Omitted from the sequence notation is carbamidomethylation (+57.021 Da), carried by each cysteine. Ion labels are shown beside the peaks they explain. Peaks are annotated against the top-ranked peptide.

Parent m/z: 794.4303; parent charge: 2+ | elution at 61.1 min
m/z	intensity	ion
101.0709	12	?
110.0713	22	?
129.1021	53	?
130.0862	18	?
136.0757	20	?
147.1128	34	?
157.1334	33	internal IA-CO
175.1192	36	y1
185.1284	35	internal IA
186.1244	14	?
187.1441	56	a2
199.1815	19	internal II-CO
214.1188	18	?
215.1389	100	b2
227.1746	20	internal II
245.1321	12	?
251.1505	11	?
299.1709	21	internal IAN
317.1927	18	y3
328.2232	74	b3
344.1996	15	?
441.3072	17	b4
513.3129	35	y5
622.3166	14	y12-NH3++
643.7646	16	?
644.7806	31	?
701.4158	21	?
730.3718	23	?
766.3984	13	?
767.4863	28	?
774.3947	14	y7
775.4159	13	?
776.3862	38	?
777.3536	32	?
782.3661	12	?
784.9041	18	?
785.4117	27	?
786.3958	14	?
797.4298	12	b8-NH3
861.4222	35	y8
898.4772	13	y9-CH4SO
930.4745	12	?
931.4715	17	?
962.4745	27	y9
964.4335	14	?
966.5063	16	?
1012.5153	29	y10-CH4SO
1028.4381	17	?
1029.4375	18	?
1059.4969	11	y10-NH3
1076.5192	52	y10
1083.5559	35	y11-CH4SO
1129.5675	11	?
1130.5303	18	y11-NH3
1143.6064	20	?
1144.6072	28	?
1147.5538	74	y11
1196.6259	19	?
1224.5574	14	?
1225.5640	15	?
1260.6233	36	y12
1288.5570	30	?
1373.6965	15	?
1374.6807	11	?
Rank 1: TIIIANTSNM(+15.99)PVAAR - 0.99
Chemical formula: C67H118N20O22S
Precursor mass error: +0.6 ppm
Measured neutral mass: 1586.846 Da
Residues the ladder does not order: T1-I2, N9-M10, P11-V12

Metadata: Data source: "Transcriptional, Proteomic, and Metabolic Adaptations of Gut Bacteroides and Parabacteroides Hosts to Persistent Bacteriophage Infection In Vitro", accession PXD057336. Protein digestion was performed with trypsin. Spectra were recorded on Orbitrap Exploris 480 using HCD fragmentation.